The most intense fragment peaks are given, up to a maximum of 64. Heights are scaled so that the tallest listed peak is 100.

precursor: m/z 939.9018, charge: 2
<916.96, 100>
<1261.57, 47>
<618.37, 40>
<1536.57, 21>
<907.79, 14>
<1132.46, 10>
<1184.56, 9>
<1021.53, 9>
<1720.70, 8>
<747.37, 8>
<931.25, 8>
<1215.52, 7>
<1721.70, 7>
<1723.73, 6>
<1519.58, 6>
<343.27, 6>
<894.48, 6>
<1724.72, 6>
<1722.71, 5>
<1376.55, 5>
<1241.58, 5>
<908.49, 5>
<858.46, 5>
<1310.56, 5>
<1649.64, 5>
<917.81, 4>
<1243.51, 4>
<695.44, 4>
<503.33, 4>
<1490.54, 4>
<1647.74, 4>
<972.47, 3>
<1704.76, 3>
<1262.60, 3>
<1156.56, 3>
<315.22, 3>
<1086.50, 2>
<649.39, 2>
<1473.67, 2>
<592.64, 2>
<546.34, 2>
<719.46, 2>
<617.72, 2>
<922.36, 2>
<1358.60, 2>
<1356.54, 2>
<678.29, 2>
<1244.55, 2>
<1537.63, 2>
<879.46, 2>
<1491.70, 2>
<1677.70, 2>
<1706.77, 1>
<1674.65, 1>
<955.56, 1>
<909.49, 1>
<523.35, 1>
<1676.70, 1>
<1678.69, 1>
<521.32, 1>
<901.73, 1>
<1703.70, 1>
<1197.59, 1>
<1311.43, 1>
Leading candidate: [TMT6plex]-IC[Carbamidomethyl]DEC[Carbamidomethyl]NYGS[Formyl]YQGR [fair]
Assigned peaks:
m/z 1261.57: y10
m/z 618.37: b3
m/z 1536.57: y12
m/z 1132.46: y9
m/z 1184.56: b7
m/z 1021.53: b6
m/z 747.37: b4
m/z 1376.55: y11
m/z 1241.58: b8
m/z 858.46: y7
m/z 1243.51: y10-H2O
m/z 695.44: y6
m/z 503.33: b2
m/z 1647.74: b11
m/z 972.47: y8
m/z 1704.76: b12
m/z 1262.60: y10 isotope
m/z 1156.56: a7
m/z 315.22: a1
m/z 719.46: a4
m/z 1358.60: y11-H2O
m/z 1537.63: y12 isotope
m/z 523.35: y4

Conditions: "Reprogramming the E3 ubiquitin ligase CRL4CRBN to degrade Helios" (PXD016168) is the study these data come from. The biological material was derived from Homo sapiens. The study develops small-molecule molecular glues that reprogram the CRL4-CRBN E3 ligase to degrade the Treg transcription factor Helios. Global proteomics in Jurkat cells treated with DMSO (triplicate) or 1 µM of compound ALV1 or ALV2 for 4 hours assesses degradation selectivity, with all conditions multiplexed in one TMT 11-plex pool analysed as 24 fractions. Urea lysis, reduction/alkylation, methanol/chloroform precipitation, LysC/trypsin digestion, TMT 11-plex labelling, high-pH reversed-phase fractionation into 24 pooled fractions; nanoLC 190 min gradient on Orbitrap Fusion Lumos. The sample: run type: fraction series; strain: Jurkat; material: cells; health: T-cell acute lymphoblastic leukemia cell line; time: 4 hours; tmt channels: vehicle (DMSO) x3, ALV1 1 µM, ALV2 1 µM; fraction: 24. Digestion protease: trypsin. Acquired on Orbitrap Fusion Lumos with CID. The fragment scans are low resolution (about ±0.5 m/z).